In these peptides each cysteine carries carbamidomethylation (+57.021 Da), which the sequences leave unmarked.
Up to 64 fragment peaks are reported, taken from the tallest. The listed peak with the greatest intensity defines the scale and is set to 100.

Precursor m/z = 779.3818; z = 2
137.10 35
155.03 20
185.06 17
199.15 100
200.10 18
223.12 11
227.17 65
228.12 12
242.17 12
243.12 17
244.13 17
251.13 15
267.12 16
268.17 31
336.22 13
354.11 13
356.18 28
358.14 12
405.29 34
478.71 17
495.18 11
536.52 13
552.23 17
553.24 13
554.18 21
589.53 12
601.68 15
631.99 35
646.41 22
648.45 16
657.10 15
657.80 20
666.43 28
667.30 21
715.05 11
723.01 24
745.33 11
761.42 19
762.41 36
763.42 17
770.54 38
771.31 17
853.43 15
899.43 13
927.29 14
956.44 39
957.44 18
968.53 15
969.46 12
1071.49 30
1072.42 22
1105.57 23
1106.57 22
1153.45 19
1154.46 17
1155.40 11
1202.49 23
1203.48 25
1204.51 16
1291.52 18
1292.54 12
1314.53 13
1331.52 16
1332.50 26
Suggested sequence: LLEMDGHNQDHLK[+8.0142]
Est. probability: 99%
Also possible: nothing close
Molecular formula: C59[13C]6H104N18[15N]2O22S | Calculated monoisotopic mass: 1556.7497 Da | Precursor mass error: -0.4 ppm | Matched intensity: 56% | Measured neutral mass: 1556.749 Da
Peak labels:
mz,ion
137.10,y1-H2O
155.03,y1
199.15,a2
227.17,b2
251.13,y2-NH3
268.17,y2
356.18,b3
405.29,y3
478.71,y8++
536.52,y9++
601.68,y10++
648.45,y5
666.43,y11++
723.01,y12++
745.33,y6-NH3
762.41,y6
763.42,y6 isotope
770.54,p-H2O++
899.43,y7
956.44,y8
957.44,y8 isotope
1071.49,y9
1072.42,y9 isotope
1153.45,b10
1154.46,b10 isotope
1202.49,y10
1314.53,y11-NH3
1331.52,y11

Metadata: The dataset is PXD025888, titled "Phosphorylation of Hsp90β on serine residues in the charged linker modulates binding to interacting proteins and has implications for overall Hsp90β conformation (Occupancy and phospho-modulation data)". The biological source of the sample is Homo sapiens. Spectra from Orbitrap Fusion. Fragment m/z values are accurate only to about 0.5.